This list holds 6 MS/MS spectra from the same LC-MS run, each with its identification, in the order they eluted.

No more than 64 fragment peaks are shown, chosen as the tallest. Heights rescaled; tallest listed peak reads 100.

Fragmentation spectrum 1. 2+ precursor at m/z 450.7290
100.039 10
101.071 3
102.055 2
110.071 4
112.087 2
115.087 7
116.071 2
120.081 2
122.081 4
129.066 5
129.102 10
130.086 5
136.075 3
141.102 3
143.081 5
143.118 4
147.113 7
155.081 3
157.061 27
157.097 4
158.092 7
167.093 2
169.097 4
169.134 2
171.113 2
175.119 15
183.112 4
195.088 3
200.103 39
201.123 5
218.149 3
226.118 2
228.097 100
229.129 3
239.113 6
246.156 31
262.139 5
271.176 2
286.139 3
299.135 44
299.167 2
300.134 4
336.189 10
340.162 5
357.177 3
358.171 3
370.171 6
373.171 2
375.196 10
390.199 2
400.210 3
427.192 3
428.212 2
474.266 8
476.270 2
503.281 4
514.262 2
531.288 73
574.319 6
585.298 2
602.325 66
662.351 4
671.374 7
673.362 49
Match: [+42.0106]-GGAAAGVEAR [0.99]
Modified residues: acetylation on the N-terminus; Mass error: -2.9 ppm; Residues the ladder does not order: none
Fragment annotation: 100.039 (b1), 102.055 (E immonium), 112.087 (R-NH3 immonium), 115.087 (internal AA-CO), 129.066 (a2), 129.102 (internal GV-CO), 143.081 (internal AA), 157.061 (b2), 157.097 (internal GV), 158.092 (y1-NH3), 175.119 (y1), 200.103 (a3), 228.097 (b3), 229.129 (y2-NH3), 246.156 (y2), 286.139 (internal GVE), 299.135 (b4), 357.177 (internal AGVE), 358.171 (y3-NH3), 370.171 (b5), 375.196 (y3), 427.192 (b6), 474.266 (y4), 514.262 (y5-NH3), 531.288 (y5), 585.298 (y6-NH3), 602.325 (y6), 673.362 (y7)

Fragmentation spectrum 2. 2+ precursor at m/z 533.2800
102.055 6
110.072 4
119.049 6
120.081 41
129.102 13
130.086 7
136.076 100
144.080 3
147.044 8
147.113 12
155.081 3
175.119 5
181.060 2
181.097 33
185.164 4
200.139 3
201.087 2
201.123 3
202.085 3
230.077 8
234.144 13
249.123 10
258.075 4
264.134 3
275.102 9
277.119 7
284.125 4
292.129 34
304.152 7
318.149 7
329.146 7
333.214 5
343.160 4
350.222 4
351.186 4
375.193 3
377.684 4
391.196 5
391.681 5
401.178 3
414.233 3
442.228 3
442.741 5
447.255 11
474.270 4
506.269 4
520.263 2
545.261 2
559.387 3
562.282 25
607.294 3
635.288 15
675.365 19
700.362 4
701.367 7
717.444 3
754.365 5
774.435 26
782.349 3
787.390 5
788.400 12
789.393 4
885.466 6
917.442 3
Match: YQVIN[+0.9840]NVSK [0.95]
Modified residues: deamidation on N5; Mass error: -4.5 ppm; Residues the ladder does not order: Y1-Q2
Fragment annotation: 129.102 (y1-H2O), 130.086 (y1-NH3), 136.076 (Y immonium), 147.113 (y1), 230.077 (internal N[+0.9840]N), 234.144 (y2), 264.134 (a2), 275.102 (b2-NH3), 292.129 (b2), 329.146 (internal N[+0.9840]NV), 333.214 (y3), 343.160 (internal IN[+0.9840]N), 391.196 (b3), 442.228 (internal VIN[+0.9840]N), 442.741 (y8-H2O++), 447.255 (y4), 545.261 (y5-NH3), 562.282 (y5), 675.365 (y6), 774.435 (y7), 885.466 (y8-NH3)

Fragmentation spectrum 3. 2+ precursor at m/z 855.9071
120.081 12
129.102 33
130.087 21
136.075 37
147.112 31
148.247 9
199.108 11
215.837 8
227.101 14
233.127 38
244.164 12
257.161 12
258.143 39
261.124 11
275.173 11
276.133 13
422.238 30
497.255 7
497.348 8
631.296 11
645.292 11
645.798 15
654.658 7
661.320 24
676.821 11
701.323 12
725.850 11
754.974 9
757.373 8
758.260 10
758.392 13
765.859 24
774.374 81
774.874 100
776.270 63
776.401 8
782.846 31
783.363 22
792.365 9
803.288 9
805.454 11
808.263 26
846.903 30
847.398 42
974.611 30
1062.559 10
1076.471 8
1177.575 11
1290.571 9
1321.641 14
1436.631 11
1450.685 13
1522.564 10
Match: YPEGSDQERQVFQK [0.99]
Modified residues: none; Mass error: -0.7 ppm; Residues the ladder does not order: G4-S5, Q7-E8, R9-V11
Fragment annotation: 120.081 (F immonium), 129.102 (y1-H2O), 130.087 (y1-NH3), 136.075 (Y immonium), 147.112 (y1), 199.108 (internal PE-CO), 227.101 (internal PE), 233.127 (a2), 257.161 (y2-H2O), 258.143 (y2-NH3), 261.124 (b2), 275.173 (y2), 276.133 (internal FQ), 422.238 (y3), 645.292 (b11++), 645.798 (b11++ isotope), 661.320 (y11++), 725.850 (y12++), 765.859 (y13-NH3++), 774.374 (y13++), 774.874 (y13++ isotope), 782.846 (b13++), 805.454 (y6), 846.903 (precursor-H2O++), 847.398 (precursor-NH3++), 1062.559 (y8), 1177.575 (y9), 1321.641 (y11), 1436.631 (b12), 1450.685 (y12)

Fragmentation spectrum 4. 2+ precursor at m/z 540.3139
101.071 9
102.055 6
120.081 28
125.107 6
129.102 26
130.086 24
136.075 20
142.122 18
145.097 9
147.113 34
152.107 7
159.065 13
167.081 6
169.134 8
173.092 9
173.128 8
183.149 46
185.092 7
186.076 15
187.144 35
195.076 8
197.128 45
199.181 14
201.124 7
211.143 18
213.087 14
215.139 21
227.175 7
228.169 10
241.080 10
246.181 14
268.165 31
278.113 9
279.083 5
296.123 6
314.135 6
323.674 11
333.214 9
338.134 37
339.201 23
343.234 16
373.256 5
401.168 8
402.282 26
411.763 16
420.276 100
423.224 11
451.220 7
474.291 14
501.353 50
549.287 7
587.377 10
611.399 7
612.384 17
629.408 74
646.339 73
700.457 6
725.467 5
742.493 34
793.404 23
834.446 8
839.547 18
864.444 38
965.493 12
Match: [-17.0265]-QEPLQVRVK [0.99]
Modified residues: cyclisation to pyroglutamate on the N-terminus; Mass error: -0.2 ppm; Residues the ladder does not order: Q1-E2
Fragment annotation: 101.071 (Q immonium), 102.055 (E immonium), 129.102 (y1-H2O), 130.086 (y1-NH3), 147.113 (y1), 213.087 (a2), 228.169 (y2-H2O), 241.080 (b2), 246.181 (y2), 338.134 (b3), 339.201 (internal PLQ), 402.282 (y3), 411.763 (y7-NH3++), 420.276 (y7++), 423.224 (a4), 451.220 (b4), 501.353 (y4), 612.384 (y5-NH3), 629.408 (y5), 725.467 (y6-NH3), 742.493 (y6), 834.446 (b7), 839.547 (y7)
Likely also present: LTAFPSESVK (2+, m/z 539.79): 215.139 (b2), 333.214 (y3), 549.287 (y5), 646.339 (y6), 793.404 (y7), 864.444 (y8), 965.493 (y9)

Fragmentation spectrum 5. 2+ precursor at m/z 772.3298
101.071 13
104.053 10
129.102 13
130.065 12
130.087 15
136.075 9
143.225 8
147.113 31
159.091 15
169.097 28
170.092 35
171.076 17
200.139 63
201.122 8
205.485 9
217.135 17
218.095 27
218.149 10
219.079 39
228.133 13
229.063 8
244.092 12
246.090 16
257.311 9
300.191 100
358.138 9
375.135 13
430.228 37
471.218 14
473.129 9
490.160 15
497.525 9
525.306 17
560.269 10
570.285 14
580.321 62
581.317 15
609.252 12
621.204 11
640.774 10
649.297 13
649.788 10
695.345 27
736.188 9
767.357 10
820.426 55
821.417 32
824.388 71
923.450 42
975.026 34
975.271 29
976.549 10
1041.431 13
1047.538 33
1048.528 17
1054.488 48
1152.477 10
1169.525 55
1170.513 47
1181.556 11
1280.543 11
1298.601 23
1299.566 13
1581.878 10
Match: NMQ[+0.9840]DMVEDYRNK [0.98]
Modified residues: deamidation on Q3; Mass error: +0.5 ppm; Residues the ladder does not order: N1-M2, Y9-N11
Fragment annotation: 104.053 (M immonium), 129.102 (y1-H2O), 130.087 (y1-NH3), 136.075 (Y immonium), 147.113 (y1), 218.095 (a2), 229.063 (b2-NH3), 246.090 (b2), 375.135 (b3), 473.129 (b4-NH3), 490.160 (b4), 580.321 (y4), 621.204 (b5), 640.774 (y10-H2O++), 649.788 (y10++), 695.345 (y5), 824.388 (y6), 923.450 (y7), 1054.488 (y8), 1169.525 (y9), 1280.543 (y10-H2O)

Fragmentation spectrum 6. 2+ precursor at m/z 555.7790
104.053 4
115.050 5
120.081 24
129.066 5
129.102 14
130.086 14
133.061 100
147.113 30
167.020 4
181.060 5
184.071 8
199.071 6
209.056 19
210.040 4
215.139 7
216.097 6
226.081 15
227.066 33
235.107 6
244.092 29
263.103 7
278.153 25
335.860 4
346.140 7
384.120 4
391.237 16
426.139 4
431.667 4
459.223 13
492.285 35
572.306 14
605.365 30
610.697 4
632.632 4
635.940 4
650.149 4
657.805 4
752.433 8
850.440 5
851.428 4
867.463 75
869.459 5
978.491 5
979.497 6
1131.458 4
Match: DQN[+0.9840]FLTLMK [0.99]
Modified residues: deamidation on N3; Mass error: +0.7 ppm; Residues the ladder does not order: D1-Q2
Fragment annotation: 104.053 (M immonium), 120.081 (F immonium), 129.102 (y1-H2O), 130.086 (y1-NH3), 147.113 (y1), 215.139 (internal LT), 216.097 (a2), 226.081 (b2-H2O), 227.066 (b2-NH3), 235.107 (internal N[+0.9840]F-CO), 244.092 (b2), 263.103 (internal N[+0.9840]F), 278.153 (y2), 391.237 (y3), 492.285 (y4), 605.365 (y5), 752.433 (y6), 850.440 (y7-NH3), 867.463 (y7), 978.491 (y8-NH3), 979.497 (y8-NH3 isotope)

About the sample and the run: Source species: Homo sapiens. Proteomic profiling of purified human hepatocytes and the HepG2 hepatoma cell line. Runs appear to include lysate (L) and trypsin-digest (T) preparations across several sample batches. Experimental condition: method: Q Exactive, LC-MS/MS. Protein cleavage by trypsin. Dissociation method: HCD.